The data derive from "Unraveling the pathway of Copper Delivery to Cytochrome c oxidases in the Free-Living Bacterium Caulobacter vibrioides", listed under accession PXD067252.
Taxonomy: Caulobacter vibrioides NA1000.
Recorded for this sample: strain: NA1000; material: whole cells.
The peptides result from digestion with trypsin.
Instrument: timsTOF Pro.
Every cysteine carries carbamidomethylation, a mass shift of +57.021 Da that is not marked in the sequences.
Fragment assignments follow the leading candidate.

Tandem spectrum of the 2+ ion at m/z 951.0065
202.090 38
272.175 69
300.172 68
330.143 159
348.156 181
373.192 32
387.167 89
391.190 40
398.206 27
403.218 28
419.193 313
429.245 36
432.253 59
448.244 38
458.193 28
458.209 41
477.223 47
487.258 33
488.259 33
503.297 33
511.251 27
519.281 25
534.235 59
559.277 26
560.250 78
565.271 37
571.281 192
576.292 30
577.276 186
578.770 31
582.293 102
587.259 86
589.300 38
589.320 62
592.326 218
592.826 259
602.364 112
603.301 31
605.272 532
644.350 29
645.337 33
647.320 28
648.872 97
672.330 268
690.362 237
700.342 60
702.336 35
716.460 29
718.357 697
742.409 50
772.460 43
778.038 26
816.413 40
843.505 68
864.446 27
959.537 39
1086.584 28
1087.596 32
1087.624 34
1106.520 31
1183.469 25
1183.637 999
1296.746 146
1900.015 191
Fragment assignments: internal WL-CO (272.175), internal WL (300.172), b3-H2O (330.143), b3 (348.156), b4 (419.193), y4 (432.253), y5 (503.297), a5 (577.276), b5-H2O (587.259), y12^2 (592.326), y12^2 isotope (592.826), y6 (602.364), b5 (605.272), y13^2 (648.872), a6 (690.362), b6-H2O (700.342), b6 (718.357), y8 (772.460), y9 (843.505), y11 (1086.584), y11 isotope (1087.596), y12 (1183.637), y13 (1296.746)
Proposed peptide: EAFAWLPQDAGLVAGTVR
Assignment confidence: secure
Mass error: +7.4 ppm
Matched intensity: 69%
Bonds covered: 10 of 17
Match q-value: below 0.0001
Organism: Caulobacter vibrioides